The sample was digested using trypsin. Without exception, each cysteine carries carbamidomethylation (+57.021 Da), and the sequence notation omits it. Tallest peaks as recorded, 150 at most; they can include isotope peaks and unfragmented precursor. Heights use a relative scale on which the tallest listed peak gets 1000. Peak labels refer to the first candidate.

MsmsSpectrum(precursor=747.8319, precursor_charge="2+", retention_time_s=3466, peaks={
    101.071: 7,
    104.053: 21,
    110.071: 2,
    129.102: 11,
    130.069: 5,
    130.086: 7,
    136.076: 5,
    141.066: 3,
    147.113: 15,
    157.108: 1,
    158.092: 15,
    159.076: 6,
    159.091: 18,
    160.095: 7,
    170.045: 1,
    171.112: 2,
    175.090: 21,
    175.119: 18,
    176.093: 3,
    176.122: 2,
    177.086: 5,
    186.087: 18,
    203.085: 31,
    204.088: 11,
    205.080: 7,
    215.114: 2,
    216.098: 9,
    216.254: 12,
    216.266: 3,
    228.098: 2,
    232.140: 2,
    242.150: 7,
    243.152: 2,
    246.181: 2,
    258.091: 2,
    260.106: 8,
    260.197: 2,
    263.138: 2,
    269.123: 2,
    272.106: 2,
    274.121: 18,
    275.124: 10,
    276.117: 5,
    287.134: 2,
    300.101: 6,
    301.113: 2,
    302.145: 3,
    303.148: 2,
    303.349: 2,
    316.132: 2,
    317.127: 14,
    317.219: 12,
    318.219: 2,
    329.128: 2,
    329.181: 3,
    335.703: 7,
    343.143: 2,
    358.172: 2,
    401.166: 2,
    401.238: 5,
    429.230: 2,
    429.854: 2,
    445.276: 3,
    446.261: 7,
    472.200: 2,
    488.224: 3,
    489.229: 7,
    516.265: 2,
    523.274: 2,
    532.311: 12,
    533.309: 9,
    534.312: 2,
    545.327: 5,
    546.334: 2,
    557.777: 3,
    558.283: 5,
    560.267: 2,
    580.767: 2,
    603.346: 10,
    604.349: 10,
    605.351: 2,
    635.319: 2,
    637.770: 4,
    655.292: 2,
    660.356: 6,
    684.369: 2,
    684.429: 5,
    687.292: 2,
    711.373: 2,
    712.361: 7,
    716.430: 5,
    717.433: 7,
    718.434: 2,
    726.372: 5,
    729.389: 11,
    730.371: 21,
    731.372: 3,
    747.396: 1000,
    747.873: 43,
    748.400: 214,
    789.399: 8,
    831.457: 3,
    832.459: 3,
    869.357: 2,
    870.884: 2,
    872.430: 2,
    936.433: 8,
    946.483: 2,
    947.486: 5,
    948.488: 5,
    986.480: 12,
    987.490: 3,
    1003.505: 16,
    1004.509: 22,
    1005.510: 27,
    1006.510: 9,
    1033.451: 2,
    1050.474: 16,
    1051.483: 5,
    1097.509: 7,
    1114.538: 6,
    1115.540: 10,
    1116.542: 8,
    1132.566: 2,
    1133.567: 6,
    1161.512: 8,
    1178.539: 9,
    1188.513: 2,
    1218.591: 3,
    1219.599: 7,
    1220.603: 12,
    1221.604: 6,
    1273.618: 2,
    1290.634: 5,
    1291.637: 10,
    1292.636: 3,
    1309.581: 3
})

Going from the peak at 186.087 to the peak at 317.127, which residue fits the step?
A gap of 131.040 fits methionine (M), residue mass 131.040.

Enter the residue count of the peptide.
Its length is 13 residues.

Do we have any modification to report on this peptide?
Yes, the peptide carries oxidation on M6.

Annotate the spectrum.
* 147.113 = y1
* 260.197 = y2
* 317.219 = y3
* 446.261 = y4
* 545.327 = y5
* 660.356 = y6
* 789.399 = y7
* 936.433 = y8
* 1050.474 = y9
* 1178.539 = y10
* 1309.581 = y11
* 655.292 = y11^2+
* 186.087 = b2
* 317.127 = b3
* 129.102 = y1-H2O
* 130.086 = y1-NH3
* 429.230 = y4-NH3
* 872.430 = y8-CH4SO
* 986.480 = y9-CH4SO
* 1033.451 = y9-NH3
* 1114.538 = y10-CH4SO
* 1161.512 = y10-NH3
* 580.767 = y10-H2O^2+
* 300.101 = b3-NH3
* 158.092 = a2
* 401.166 = DVEG internal
* 101.071 = imm(Q)
* 104.053 = imm(M)
* 318.219 = y3 isotope
* 546.334 = y5 isotope
* 987.490 = y9-CH4SO isotope
* 1051.483 = y9 isotope

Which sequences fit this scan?
NAMQNM(ox)EDVEGLK, probability 0.99

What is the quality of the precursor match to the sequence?
The mass error is +0.1 ppm, as the calculated m/z is 747.8318.

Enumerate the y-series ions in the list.
y1, y2, y3, y4, y5, y6, y7, y8, y9, y10 and y11.